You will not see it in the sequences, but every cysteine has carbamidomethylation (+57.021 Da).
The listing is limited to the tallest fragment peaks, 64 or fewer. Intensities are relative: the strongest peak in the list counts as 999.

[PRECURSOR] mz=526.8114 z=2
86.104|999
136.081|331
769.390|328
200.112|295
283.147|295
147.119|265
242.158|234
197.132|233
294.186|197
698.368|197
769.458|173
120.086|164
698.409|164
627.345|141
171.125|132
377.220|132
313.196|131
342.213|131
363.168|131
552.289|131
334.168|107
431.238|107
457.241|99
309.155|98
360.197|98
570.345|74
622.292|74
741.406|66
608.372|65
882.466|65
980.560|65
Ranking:
1) LGIAAGLYFK (good)
Mods: none | Formula: C52H81N11O12 | Calculated mass: 1051.6066 Da | Precursor mass error: +1.5 ppm | Backbone bonds with an ion: 6 of 9 | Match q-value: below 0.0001 | Residues whose order the peaks leave open: L1-I3, F9-K10
Peak assignments:
y2+	294.186
y3+	457.241
y4+	570.345
y5+	627.345
y6+	698.368
y7+	769.390
b8-H2O+	741.406

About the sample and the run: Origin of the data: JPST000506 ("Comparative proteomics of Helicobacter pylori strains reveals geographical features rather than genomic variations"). Recorded for this sample: organism: Helicobacter pylori. Proteolysis: trypsin.